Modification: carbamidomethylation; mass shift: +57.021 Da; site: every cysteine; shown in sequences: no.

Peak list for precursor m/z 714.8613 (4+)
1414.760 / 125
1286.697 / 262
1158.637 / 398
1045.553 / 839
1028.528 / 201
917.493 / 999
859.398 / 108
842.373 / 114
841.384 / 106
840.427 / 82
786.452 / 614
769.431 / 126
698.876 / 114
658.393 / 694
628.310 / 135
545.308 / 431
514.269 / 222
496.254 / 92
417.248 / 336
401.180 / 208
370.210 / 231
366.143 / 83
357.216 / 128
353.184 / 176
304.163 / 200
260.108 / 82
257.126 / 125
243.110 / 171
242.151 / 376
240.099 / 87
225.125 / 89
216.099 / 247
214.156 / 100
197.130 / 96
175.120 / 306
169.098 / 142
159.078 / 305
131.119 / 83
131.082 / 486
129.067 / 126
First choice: SAGGQLNSSGPSASQLQQLQMQLQLER, probability 99%
Formula: C117H198N38O43S
Calculated monoisotopic mass: 2855.4196 Da
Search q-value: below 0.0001
Ion assignments: 175.12 -> y1, 304.16 -> y2, 417.25 -> y3, 545.31 -> y4, 658.39 -> y5, 786.45 -> y6, 917.49 -> y7, 1045.55 -> y8, 1158.64 -> y9, 1286.70 -> y10, 1414.76 -> y11, 159.08 -> b2, 216.10 -> b3, 401.18 -> b5, 514.27 -> b6, 628.31 -> b7, 859.40 -> b10, 769.43 -> y6-NH3, 1028.53 -> y8-NH3, 698.88 -> y11-H2O++, 496.25 -> b6-H2O, 841.38 -> b10-H2O, 842.37 -> b10-NH3, 131.08 -> a2, 129.07 -> internal AG, 214.16 -> internal QL-CO, 242.15 -> internal QL, 243.11 -> internal GGQ, 257.13 -> internal QQ, 260.11 -> internal QM, 370.21 -> internal QLQ

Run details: Digested with trypsin. Tandem mass spectra were obtained on Orbitrap Exploris 480 by means of HCD fragmentation.